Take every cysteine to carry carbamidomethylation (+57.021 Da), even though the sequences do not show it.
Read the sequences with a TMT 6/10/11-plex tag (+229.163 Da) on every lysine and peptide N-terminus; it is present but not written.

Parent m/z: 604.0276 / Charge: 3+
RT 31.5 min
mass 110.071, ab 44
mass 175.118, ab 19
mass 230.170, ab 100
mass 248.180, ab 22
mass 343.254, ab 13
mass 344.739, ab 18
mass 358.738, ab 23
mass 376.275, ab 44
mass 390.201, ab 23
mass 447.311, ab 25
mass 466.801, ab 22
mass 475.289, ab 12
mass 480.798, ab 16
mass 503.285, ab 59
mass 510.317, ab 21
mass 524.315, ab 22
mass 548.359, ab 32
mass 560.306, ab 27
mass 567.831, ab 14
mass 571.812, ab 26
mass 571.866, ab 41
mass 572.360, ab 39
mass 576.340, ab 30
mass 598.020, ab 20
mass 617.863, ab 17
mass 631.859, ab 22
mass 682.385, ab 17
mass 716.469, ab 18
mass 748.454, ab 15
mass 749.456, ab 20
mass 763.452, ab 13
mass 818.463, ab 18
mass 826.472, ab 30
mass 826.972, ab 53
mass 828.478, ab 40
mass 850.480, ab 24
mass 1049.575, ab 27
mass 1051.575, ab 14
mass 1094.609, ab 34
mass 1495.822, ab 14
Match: KEPFSSQTAK (confident)
Modifications: only the fixed ones
Formula: C73[13C]12H139N16[15N]3O23
Calculated monoisotopic mass: 1809.0605 Da
Error: +0.3 ppm
Intensity explained: 39%
Source protein: WD repeat-containing protein 91 (WDR91, A0ABI7WWP8)
Residues: 291-300
Taxon: Felis catus
Observed mass: 1809.061 Da
Stretches of unproven order: K1-E2, P3-F4
Assigned peaks: whole tag at 230.170 | b2²⁺ at 358.738 | y1 at 376.275 | y2 at 447.311 | b4²⁺ at 480.798 | b5²⁺ at 524.315 | y3 at 548.359 | b6²⁺ at 567.831 | precursor-H2O³⁺ at 598.020 | b7²⁺ at 631.859 | b8²⁺ at 682.385 | b2 at 716.469 | y5 at 763.452 | y6 at 850.480 | y8 at 1094.609

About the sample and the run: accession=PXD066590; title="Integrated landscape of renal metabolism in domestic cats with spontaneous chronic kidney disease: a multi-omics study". Species sampled: Felis catus. Experimental condition: material: kidney cortex. The protein sample was treated with trypsin for digestion. The instrument used was Orbitrap Fusion Lumos.